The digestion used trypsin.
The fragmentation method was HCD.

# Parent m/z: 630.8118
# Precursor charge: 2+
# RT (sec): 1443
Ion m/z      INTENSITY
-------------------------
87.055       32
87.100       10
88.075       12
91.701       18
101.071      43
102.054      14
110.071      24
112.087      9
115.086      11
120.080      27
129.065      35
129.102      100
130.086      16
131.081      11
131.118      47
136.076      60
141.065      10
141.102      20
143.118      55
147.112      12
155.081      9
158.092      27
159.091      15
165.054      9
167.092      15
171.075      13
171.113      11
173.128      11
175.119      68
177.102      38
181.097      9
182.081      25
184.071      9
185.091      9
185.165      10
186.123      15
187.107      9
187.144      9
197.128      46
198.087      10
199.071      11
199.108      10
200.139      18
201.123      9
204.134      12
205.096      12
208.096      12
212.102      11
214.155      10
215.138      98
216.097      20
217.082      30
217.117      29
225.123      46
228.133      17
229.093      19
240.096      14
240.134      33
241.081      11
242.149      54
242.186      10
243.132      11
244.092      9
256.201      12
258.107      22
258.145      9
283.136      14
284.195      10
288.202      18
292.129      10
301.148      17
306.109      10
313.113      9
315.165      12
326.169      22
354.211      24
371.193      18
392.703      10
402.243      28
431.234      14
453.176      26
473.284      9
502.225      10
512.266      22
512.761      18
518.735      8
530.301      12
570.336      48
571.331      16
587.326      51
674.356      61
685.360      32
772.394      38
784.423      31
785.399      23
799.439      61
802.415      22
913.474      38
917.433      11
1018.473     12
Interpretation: EITDQSGGAGGLR, 0.99
Calculated mass: 1259.6106 Da
Error: -1.2 ppm
Intensity explained: 27%
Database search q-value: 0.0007
Observed mass: 1259.609 Da
Cleavage: one end was not made by the enzyme
Order taken from the database: E1-I2
Explained peaks: imm. Q (101.071), a1 (102.054), imm. R-NH3 (112.087), y1-NH3 (158.092), y1 (175.119), a2 (215.138), b2-H2O (225.123), internal-GGL (228.133), b2 (243.132), y2 (288.202), b3-H2O (326.169), y9-H2O++ (392.703), y4 (402.243), y5 (473.284), y6 (530.301), y7 (587.326), y8 (674.356), y9-NH3 (785.399), y9 (802.415), y10 (917.433), y11 (1018.473)